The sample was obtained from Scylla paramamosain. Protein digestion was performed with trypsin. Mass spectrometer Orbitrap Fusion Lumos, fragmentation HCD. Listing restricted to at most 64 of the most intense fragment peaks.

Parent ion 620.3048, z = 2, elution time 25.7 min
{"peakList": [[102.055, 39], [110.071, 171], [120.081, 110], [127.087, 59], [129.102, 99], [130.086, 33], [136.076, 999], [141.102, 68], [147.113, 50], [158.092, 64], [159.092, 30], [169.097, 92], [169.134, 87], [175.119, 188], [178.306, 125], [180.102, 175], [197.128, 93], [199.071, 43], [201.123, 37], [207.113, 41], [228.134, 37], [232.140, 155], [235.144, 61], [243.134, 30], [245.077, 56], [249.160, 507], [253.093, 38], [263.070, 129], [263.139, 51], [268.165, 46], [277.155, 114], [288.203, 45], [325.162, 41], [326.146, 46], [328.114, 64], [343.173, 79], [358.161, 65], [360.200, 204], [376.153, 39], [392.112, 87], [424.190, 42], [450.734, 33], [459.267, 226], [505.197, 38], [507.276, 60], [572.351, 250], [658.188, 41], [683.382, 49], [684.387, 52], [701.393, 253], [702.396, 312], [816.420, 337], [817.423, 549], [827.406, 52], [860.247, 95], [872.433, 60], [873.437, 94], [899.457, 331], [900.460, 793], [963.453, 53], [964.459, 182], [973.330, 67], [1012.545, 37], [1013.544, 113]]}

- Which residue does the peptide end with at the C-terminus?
  Residue: arginine (R).

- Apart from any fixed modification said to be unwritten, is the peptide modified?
  Yes (oxidation on M3).

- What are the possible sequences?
  YLM[Oxidation]DELVQGR
Confidence: confident, 99%

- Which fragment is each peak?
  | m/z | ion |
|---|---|
| 102.055 | imm E |
| 136.076 | imm Y |
| 158.092 | y1-NH3 |
| 175.119 | y1 |
| 228.134 | internal VQ |
| 232.140 | y2 |
| 243.134 | internal EL |
| 245.077 | internal DE |
| 249.160 | a2 |
| 263.070 | internal M[Oxidation]D |
| 277.155 | b2 |
| 343.173 | y3-NH3 |
| 358.161 | internal DEL |
| 360.200 | y3 |
| 376.153 | internal LM[Oxidation]D |
| 392.112 | internal M[Oxidation]DE |
| 424.190 | b3 |
| 459.267 | y4 |
| 505.197 | internal LM[Oxidation]DE |
| 572.351 | y5 |
| 683.382 | y6-H2O |
| 701.393 | y6 |
| 816.420 | y7 |
| 899.457 | y8-CH4SO |
| 963.453 | y8 |
| 1012.545 | y9-CH4SO |

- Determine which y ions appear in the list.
  y1, y2, y3, y4, y5, y6, y7 and y8.